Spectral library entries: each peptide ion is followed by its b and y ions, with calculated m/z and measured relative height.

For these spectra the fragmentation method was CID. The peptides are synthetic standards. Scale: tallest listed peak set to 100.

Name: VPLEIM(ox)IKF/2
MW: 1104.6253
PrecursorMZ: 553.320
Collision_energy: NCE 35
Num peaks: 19
166.086 7 y1
197.128 4 b2
294.181 4 y2
310.213 2 b3
334.196 1 y5^2
398.717 1 y6^2
407.265 2 y3
439.255 6 b4
455.259 3 y7^2
470.780 26 b8^2
503.786 100 y8^2
552.339 1 b5
667.385 11 y5
699.375 7 b6
796.427 9 y6
812.459 27 b7
909.511 18 y7
940.554 13 b8
1006.564 6 y8

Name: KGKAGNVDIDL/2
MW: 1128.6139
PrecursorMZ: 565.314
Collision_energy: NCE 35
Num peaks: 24
186.124 1 b2
221.642 1 b5^2
247.129 11 y2
278.664 1 b6^2
314.219 3 b3
328.198 1 b7^2
360.213 5 y3
385.711 17 b8^2
442.253 26 b9^2
442.277 26 b5
475.240 1 y4
499.767 100 b10^2
501.267 1 y10^2
556.320 20 b6
574.308 1 y5
655.389 12 b7
688.351 1 y6
745.373 1 y7
770.416 23 b8
816.410 2 y8
883.500 20 b9
944.505 1 y9
998.527 4 b10
1001.526 9 y10

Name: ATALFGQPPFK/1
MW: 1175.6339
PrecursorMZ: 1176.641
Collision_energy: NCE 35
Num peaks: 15
357.213 1 b4
391.234 6 y3
488.287 100 y4
504.282 1 b5
561.303 1 b6
616.345 2 y5
673.367 12 y6
689.362 3 b7
786.414 3 b8
820.435 10 y7
883.467 1 b9
933.519 6 y8
1004.556 5 y9
1030.536 4 b10
1105.604 1 y10

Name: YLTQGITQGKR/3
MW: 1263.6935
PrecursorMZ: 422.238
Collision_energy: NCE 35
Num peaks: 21
175.119 1 y1
180.621 1 y3^2
244.651 1 y4^2
277.155 18 b2
295.174 3 y5^2
303.214 1 y2
351.716 1 y6^2
360.235 1 y3
378.202 2 b3
380.227 8 y7^2
444.257 10 y8^2
488.294 1 y4
494.780 100 y9^2
506.261 1 b4
551.322 7 y10^2
563.282 1 b5
589.342 1 y5
676.366 1 b6
702.426 1 y6
759.447 1 y7
887.506 1 y8

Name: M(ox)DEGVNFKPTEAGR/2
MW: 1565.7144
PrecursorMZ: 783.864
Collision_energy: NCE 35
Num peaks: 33
232.140 1 y2
263.070 1 b2
303.178 4 y3
392.112 3 b3
432.220 2 y4
449.134 2 b4
453.246 1 y8^2
469.208 1 b8^2
510.267 2 y9^2
517.734 1 b9^2
533.268 1 y5
548.202 4 b5
568.258 1 b10^2
588.312 8 y11^2
630.321 48 y6
652.833 33 y12^2
662.245 100 b6
668.298 1 b12^2
710.347 7 y13^2
758.416 11 y7
809.313 8 b7
905.484 6 y8
937.408 3 b8
1019.527 12 y9
1034.461 1 b9
1118.595 2 y10
1135.509 1 b10
1175.617 2 y11
1264.551 2 b11
1304.659 1 y12
1335.589 1 b12
1392.610 1 b13
1419.686 1 y13

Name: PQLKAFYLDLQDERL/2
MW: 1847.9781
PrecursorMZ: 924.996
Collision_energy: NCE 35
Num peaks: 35
288.203 4 y2
339.203 16 b3
417.246 47 y3
467.298 14 b4
481.279 1 b8^2
501.267 1 y8^2
532.273 8 y4
538.335 12 b5
595.334 1 b10^2
656.333 1 y10^2
659.364 1 b11^2
660.331 14 y5
685.403 19 b6
716.877 1 b12^2
755.899 14 y12^2
773.415 81 y6
781.398 1 b13^2
812.441 34 y13^2
848.466 21 b7
859.449 30 b14^2
876.470 3 y14^2
888.442 49 y7
961.551 26 b8
1001.526 44 y8
1076.578 49 b9
1164.589 72 y9
1189.662 12 b10
1311.658 88 y10
1317.720 11 b11
1382.695 100 y11
1432.747 50 b12
1510.790 26 y12
1561.790 6 b13
1623.874 17 y13
1751.933 1 y14

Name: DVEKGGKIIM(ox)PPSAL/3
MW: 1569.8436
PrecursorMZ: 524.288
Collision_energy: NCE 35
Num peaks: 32
203.139 2 y2
215.103 1 b2
265.134 1 b5^2
290.171 1 y3
344.145 1 b3
387.224 1 y4
414.235 1 b8^2
470.777 1 b9^2
472.240 1 b4
484.277 4 y5
493.291 1 y9^2
521.802 1 y10^2
529.262 1 b5
544.294 7 b10^2
550.313 1 y11^2
586.283 1 b6
614.360 1 y12^2
631.312 1 y6
641.347 1 b12^2
684.863 20 b13^2
714.378 1 b7
720.382 100 b14^2
728.416 1 y14^2
744.396 1 y7
827.462 1 b8
857.480 1 y8
940.546 1 b9
985.575 1 y9
1042.597 1 y10
1087.582 1 b10
1099.618 1 y11
1227.713 1 y12

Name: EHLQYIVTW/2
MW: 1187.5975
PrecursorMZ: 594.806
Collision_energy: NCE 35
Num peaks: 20
205.097 36 y1
267.109 1 b2
306.145 82 y2
336.161 1 b5^2
380.193 1 b3
392.703 1 b6^2
405.213 33 y3
442.237 4 b7^2
492.761 22 b8^2
508.251 8 b4
518.297 7 y4
530.285 2 y8^2
671.315 10 b5
681.361 7 y5
784.399 58 b6
809.419 1 y6
883.467 100 b7
922.503 1 y7
984.515 60 b8
1059.562 1 y8

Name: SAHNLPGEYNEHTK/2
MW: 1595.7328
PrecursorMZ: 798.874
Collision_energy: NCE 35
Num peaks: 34
248.160 1 y2
296.135 4 b3
339.172 1 b7^2
385.219 2 y3
403.693 1 b8^2
410.178 11 b4
485.225 1 b9^2
489.220 1 y8^2
514.262 1 y4
523.262 38 b5
537.746 1 y9^2
594.288 1 y10^2
606.768 1 b11^2
620.315 1 b6
628.305 3 y5
651.310 1 y11^2
675.297 3 b12^2
677.337 1 b7
719.839 38 y12^2
725.821 7 b13^2
755.358 3 y13^2
791.368 5 y6
806.379 1 b8
920.411 1 y7
969.442 2 b9
977.432 4 y8
1074.485 100 y9
1083.485 2 b10
1187.569 13 y10
1212.528 4 b11
1301.612 12 y11
1349.587 2 b12
1438.671 1 y12
1450.635 1 b13

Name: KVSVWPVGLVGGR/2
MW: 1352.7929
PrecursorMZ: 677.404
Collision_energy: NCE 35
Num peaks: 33
228.171 3 b2
232.140 1 y2
279.672 1 y6^2
289.162 2 y3
315.203 2 b3
329.206 1 y7^2
349.205 1 b6^2
377.732 1 y8^2
388.230 5 y4
414.271 9 b4
427.250 1 b8^2
470.772 3 y9^2
501.314 3 y5
520.306 1 y10^2
533.326 1 b10^2
558.336 10 y6
561.837 1 b11^2
590.348 2 b12^2
600.350 25 b5
613.356 7 y12^2
657.404 6 y7
697.403 2 b6
754.457 100 y8
796.472 4 b7
853.493 2 b8
940.536 56 y9
966.577 3 b9
1039.605 7 y10
1065.646 3 b10
1122.667 1 b11
1126.637 34 y11
1179.688 8 b12
1225.705 10 y12

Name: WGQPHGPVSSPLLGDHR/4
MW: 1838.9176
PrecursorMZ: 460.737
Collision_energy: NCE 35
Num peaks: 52
143.073 1 y3^3
156.593 6 y2^2
162.080 1 y4^3
175.119 3 y1
214.106 1 y3^2
237.470 1 y6^3
242.617 8 y4^2
244.108 3 b2
269.821 1 y7^3
298.831 25 y8^3
299.159 25 y5^2
303.643 3 b5^2
312.178 20 y2
327.842 2 y9^3
332.154 2 b6^2
372.167 17 b3
393.216 8 y11^3
404.227 16 y7^2
412.223 17 y12^3
427.205 8 y3
430.214 2 b8^2
469.219 1 b4
473.730 1 b9^2
484.226 86 y4
490.260 41 y14^3
491.259 22 y9^2
517.246 4 b10^2
532.946 6 y15^3
540.793 5 y10^2
551.953 100 y16^3
565.773 6 b11^2
589.320 17 y11^2
597.310 39 y5
606.278 2 b5
617.831 27 y12^2
622.315 28 b12^2
663.300 1 b6
678.857 1 b13^2
686.360 1 y13^2
707.367 1 b14^2
710.394 3 y6
734.886 5 y14^2
760.353 1 b7
764.881 3 b15^2
807.447 2 y7
827.426 1 y16^2
833.410 1 b16^2
859.421 1 b8
894.479 1 y8
981.511 1 y9
1033.485 1 b10
1130.538 1 b11

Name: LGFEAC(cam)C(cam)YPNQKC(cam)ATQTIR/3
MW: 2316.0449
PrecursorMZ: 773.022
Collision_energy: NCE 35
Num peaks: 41
288.203 1 y2
318.181 3 b3
345.201 1 y6^2
389.251 2 y3
425.216 1 y7^2
447.224 5 b4
489.263 4 y8^2
517.309 2 y4
518.261 5 b5
553.293 3 y9^2
610.314 3 y10^2
618.357 5 y5
658.841 58 y11^2
678.292 3 b6
689.394 3 y6
740.372 24 y12^2
814.836 1 b13^2
820.388 38 y13^2
838.322 3 b7
849.425 12 y7
850.355 5 b14^2
900.403 73 y14^2
900.879 73 b15^2
935.922 100 y15^2
964.908 1 b16^2
977.520 1 y8
1000.443 52 y16^2
1001.386 23 b8
1015.432 1 b17^2
1071.974 1 b18^2
1073.977 13 y17^2
1098.438 1 b9
1102.488 20 y18^2
1105.578 1 y9
1212.481 1 b10
1219.621 1 y10
1316.674 1 y11
1340.540 2 b11
1468.635 1 b12
1479.737 1 y12
1628.665 1 b13

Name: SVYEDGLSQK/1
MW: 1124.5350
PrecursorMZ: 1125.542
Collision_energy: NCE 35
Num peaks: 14
350.171 1 b3
362.203 23 y3
475.287 7 y4
479.214 3 b4
532.309 100 y5
594.241 6 b5
647.336 43 y6
651.262 5 b6
764.346 14 b7
776.378 20 y7
851.378 8 b8
939.442 62 y8
979.437 6 b9
1038.510 2 y9